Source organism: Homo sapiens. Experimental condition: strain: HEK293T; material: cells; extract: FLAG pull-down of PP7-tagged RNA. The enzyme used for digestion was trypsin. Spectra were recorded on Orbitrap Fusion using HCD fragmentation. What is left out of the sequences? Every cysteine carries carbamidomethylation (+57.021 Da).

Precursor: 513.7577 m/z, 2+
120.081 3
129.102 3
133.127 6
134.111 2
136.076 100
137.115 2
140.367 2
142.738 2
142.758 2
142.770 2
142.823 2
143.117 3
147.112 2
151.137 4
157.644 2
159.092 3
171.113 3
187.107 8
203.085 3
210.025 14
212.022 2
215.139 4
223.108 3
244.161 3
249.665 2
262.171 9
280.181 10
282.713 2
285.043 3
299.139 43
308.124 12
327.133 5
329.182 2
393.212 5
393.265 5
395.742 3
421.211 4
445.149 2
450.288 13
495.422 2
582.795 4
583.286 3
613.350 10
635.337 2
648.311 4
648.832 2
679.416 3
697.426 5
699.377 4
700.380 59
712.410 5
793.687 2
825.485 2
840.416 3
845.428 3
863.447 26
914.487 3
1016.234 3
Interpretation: YYSYGLEK[Label:2H(4)]
Probability correct: 99%
PTMs: a SILAC label on K8
Chemical formula: C49H63[2H]4N9O15
Bond coverage: 7 of 7
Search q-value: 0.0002
From protein: La-related protein 1 (LARP1, Q6PKG0)
Organism: Homo sapiens
Order taken from the database: none
Ion assignments: 136.076 = imm Y, 700.380 = y6, 299.139 = a2, 863.447 = y7, 450.288 = y4, 308.124 = internal SYG, 280.181 = y2, 613.350 = y5, 262.171 = y2-H2O, 133.127 = y1-H2O, 393.265 = y3, 327.133 = b2, 151.137 = y1, 421.211 = internal SYGL, 143.117 = internal GL-CO, 171.113 = internal GL, 845.428 = y7-H2O, 134.111 = y1-NH3